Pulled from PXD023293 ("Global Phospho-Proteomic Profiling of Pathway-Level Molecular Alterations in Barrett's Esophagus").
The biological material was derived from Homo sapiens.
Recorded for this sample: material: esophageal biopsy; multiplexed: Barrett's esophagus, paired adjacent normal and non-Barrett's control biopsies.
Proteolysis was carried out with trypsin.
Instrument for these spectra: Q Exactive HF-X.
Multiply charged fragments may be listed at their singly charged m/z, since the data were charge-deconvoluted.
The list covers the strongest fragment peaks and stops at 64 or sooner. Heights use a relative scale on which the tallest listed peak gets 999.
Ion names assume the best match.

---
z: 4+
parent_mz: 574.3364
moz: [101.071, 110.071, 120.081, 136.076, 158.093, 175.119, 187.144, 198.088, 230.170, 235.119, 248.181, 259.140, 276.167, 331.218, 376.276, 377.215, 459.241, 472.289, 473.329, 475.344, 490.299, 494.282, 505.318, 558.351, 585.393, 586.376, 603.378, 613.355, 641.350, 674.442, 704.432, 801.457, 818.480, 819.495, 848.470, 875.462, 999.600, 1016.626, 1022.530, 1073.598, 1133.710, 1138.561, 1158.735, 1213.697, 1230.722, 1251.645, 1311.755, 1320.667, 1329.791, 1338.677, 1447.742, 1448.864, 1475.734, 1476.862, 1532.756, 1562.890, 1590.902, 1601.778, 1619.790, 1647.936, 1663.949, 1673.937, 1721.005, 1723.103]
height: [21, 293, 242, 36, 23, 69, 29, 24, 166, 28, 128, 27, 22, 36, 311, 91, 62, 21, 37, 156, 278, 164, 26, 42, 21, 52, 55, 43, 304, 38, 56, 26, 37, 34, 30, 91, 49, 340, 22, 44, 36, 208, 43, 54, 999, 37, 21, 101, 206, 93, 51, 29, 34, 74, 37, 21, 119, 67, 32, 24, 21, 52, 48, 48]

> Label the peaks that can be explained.
y1 +R	175.119
y2 +T	276.167
y3 +T	377.215
y4 +L	490.299
y5 +I	603.378
y6 +T	704.432
y7 +N	818.480
b5	1016.626
b6 2+ +V	558.351
b7 +N[Deamidated]	1230.722
b8 +V	1329.791
b9 +F	1476.862
b10 +N	1590.902
y1-NH3	158.093
y2-NH3	259.140
y4-H2O	472.289
b5-NH3	999.600
b7-NH3	1213.697
b11-H2O	1673.937
a9	1448.864
Imm-F	120.081
intact tag	230.170

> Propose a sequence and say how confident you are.
#1 [TMT6plex]-RK[TMT6plex]GTDVN[Deamidated]VFNTILTTR 0.99